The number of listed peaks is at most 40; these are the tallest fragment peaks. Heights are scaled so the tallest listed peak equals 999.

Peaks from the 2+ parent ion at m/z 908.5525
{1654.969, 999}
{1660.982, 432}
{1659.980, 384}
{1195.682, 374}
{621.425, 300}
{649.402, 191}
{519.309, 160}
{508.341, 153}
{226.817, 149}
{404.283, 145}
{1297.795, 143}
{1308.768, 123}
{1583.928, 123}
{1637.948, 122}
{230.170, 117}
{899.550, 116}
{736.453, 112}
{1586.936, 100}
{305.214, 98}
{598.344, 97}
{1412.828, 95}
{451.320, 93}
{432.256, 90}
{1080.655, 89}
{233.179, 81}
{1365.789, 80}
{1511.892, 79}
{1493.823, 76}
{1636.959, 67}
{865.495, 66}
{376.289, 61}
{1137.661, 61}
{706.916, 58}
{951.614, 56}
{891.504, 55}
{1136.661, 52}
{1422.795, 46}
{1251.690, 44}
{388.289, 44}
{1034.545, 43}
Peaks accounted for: {"y1": 451.320, "y2": 508.341, "y3": 621.425, "y4": 736.453, "y5": 865.495, "y6": 1297.795, "y6++": 649.402, "y7": 1412.828, "y7++": 706.916, "b1": 404.283, "b2": 519.309, "b3": 951.614, "b4": 1080.655, "b5": 1195.682, "b5++": 598.344, "b6": 1308.768, "b7": 1365.789, "a1": 376.289, "precursor-H2O++": 899.550, "cleaved tag": 305.214}
Likeliest peptide: (+304.21)-VDK(+304.21)EDLGK(+304.21)
P(correct): 99%
Molecular formula: C62[13C]21H141N13[15N]6O24; Matched intensity: 45%; Bonds covered: 7 of 7; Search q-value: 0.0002; Neutral mass: 1815.090 Da; Residues whose order the peaks leave open: none

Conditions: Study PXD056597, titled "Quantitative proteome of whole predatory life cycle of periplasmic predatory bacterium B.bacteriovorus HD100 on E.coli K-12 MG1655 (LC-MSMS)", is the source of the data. Species of origin: Bdellovibrio bacteriovorus HD100. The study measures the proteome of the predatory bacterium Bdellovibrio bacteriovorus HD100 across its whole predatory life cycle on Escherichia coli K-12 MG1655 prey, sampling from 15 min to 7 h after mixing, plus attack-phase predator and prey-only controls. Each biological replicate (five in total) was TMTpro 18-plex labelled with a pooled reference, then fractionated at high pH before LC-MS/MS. Sample details: strain: HD100 and K-12 MG1655; material: cell pellet; genotype: wild type; medium: Ca/HEPES buffer. Enzyme: trypsin. The instrument was Orbitrap Fusion Lumos.